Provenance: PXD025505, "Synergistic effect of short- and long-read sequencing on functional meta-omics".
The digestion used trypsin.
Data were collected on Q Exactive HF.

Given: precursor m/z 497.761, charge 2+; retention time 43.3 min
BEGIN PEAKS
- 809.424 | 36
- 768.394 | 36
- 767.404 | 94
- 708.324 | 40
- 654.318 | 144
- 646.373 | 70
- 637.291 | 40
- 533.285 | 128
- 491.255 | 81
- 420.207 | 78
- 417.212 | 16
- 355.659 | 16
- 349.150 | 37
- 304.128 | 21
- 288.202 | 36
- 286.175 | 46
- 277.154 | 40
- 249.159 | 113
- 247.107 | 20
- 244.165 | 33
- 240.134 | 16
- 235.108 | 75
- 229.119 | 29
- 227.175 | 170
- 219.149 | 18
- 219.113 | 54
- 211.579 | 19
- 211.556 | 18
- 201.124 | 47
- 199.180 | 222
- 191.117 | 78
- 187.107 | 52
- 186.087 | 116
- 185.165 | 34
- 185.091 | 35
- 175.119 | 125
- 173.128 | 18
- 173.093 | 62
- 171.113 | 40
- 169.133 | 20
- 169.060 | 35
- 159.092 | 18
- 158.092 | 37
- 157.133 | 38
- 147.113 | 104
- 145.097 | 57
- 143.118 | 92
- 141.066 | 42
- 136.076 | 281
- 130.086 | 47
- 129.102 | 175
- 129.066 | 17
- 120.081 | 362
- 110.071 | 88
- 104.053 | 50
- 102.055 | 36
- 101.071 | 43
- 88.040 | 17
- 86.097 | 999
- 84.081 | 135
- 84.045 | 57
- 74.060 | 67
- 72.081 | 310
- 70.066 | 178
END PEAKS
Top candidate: ANYILMNR
Posterior probability: 0.95
Modifications: none
Molecular formula: C43H71N13O12S
Calculated monoisotopic mass: 993.5066 Da
Bonds covered: 5 of 7
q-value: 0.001
Measured neutral mass: 993.507 Da
Residues the ladder does not order: A1-N2, M6-N7
Assignments:
* 86.097 = immonium L/I
* 104.053 = immonium M
* 136.076 = immonium Y
* 158.092 = a2
* 169.060 = b2-NH3
* 175.119 = y1
* 186.087 = b2
* 349.150 = b3
* 420.207 = y3
* 533.285 = y4
* 646.373 = y5
* 809.424 = y6